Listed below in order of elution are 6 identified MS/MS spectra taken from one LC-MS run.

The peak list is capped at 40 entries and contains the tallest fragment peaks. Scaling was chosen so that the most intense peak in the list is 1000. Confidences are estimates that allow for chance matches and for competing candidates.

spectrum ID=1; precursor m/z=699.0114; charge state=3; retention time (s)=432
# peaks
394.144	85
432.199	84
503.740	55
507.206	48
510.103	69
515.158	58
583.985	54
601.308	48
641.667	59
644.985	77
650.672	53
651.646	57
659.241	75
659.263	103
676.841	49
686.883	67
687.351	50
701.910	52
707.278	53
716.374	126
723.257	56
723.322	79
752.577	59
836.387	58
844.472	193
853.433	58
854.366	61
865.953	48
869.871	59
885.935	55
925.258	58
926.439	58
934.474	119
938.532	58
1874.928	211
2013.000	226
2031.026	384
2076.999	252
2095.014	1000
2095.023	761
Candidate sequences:
  YGM(+15.99)M(+15.99)AHVTQSLKLEETPK: 90%
Theoretical neutral mass: 2094.0126 Da
Error: -0.1 ppm
Cleavages seen: 6 of 17
Observed mass: 2094.012 Da
Peaks accounted for: 515.158 b4; 686.883 y12(2+); 716.374 y6; 723.257 b6; 844.472 y7; 926.439 b16(2+); 1874.928 y16; 2095.014 parent

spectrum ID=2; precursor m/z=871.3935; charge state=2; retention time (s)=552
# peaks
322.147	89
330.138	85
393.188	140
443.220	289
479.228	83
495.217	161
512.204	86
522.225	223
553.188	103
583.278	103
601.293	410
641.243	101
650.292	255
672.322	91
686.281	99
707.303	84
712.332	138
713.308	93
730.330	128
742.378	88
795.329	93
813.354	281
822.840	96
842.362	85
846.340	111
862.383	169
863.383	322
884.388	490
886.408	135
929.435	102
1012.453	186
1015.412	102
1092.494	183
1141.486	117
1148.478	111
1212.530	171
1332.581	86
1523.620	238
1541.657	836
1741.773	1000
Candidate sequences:
  SLQNSAEQAYQEAM(+15.99)R: 99%
Theoretical neutral mass: 1740.7737 Da
Error: -0.7 ppm
Cleavages seen: 11 of 14
Observed mass: 1740.772 Da
Peaks accounted for: 330.138 internal QNS; 393.188 y3; 443.220 b4; 522.225 y4; 583.278 b6-H2O; 601.293 b6; 650.292 y5; 707.303 y12(2+); 712.332 b7-H2O; 713.308 b7-NH3; 730.330 b7; 813.354 y6; 862.383 parent-H2O(2+); 884.388 y7; 929.435 b9; 1012.453 y8; 1092.494 b10; 1141.486 y9; 1212.530 y10; 1332.581 b12-NH3; 1541.657 y13; 1741.773 parent

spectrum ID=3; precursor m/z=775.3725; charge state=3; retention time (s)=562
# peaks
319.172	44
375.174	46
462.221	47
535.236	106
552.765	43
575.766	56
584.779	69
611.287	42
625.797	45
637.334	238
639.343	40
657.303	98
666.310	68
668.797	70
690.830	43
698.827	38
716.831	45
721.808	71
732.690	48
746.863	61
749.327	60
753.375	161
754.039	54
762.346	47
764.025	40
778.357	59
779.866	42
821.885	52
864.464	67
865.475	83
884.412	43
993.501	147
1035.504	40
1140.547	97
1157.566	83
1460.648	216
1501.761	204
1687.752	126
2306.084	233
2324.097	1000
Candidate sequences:
  EGAIHREEM(+15.99)VYELNPLDHR: 90%
Theoretical neutral mass: 2323.1015 Da
Error: -2.5 ppm
Cleavages seen: 5 of 18
Observed mass: 2323.096 Da
Peaks accounted for: 319.172 y5(2+); 535.236 b9(2+); 575.766 b10-H2O(2+); 584.779 b10(2+); 637.334 y5; 657.303 b11-H2O(2+); 666.310 b11(2+); 721.808 b12-H2O(2+); 754.039 parent-CH4SO(3+); 778.357 b13-H2O(2+); 821.885 y13-H2O(2+); 864.464 y7; 884.412 b15-NH3(2+); 993.501 y8; 1460.648 b12; 1687.752 b14; 2324.097 parent

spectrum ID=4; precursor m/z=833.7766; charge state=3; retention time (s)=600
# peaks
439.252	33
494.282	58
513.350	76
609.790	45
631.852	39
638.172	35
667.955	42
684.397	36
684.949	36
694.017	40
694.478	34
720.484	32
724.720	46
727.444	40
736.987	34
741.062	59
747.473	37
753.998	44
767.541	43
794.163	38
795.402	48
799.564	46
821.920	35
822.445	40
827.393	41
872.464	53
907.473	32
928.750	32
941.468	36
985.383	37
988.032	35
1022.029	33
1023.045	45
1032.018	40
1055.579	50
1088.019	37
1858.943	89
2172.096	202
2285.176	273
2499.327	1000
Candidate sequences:
  TLIEALDTM(+15.99)EPPKRPYDKPLR: 90%
Theoretical neutral mass: 2498.3203 Da
Error: -4.9 ppm
Cleavages seen: 7 of 20
Observed mass: 2498.308 Da
Peaks accounted for: 439.252 b4-H2O; 513.350 y4; 821.920 y13(2+); 872.464 y14(2+); 1022.029 y17(2+); 1858.943 y15; 2172.096 y18; 2285.176 y19; 2499.327 parent

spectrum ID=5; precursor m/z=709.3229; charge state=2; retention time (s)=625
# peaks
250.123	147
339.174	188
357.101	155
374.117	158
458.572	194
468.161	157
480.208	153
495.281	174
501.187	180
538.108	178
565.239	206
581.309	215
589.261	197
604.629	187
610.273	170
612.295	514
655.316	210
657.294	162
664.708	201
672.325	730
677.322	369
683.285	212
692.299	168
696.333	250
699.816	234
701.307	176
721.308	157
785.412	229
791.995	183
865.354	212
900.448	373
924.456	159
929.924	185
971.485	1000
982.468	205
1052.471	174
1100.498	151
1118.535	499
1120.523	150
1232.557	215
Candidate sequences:
  NANM(+15.99)ADIQSYFK: 99%
Theoretical neutral mass: 1416.6344 Da
Error: -2.2 ppm
Cleavages seen: 6 of 11
Observed mass: 1416.631 Da
Peaks accounted for: 655.316 y5-NH3; 672.325 y5; 677.322 parent-CH4SO(2+); 785.412 y6; 900.448 y7; 971.485 y8; 1100.498 y9-H2O; 1118.535 y9; 1232.557 y10

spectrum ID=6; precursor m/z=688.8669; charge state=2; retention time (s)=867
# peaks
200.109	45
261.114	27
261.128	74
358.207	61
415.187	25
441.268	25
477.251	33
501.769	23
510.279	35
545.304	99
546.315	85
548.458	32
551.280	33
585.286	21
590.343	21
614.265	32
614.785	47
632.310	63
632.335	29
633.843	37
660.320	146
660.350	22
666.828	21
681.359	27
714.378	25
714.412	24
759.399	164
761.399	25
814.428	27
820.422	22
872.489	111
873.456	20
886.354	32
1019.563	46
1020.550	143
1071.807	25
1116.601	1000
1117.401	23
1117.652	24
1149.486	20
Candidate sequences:
  LM(+15.99)PFIVDLQER: 99%
Theoretical neutral mass: 1375.7170 Da
Error: +1.7 ppm
Cleavages seen: 7 of 10
Observed mass: 1375.719 Da
Peaks accounted for: 261.128 b2; 415.187 y3-NH3; 441.268 internal IVDL; 501.769 y8-NH3(2+); 510.279 y8(2+); 545.304 y4; 632.335 y10(2+); 660.320 y5; 759.399 y6; 814.428 b7-H2O; 872.489 y7; 1019.563 y8; 1116.601 y9

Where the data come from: enzyme=trypsin.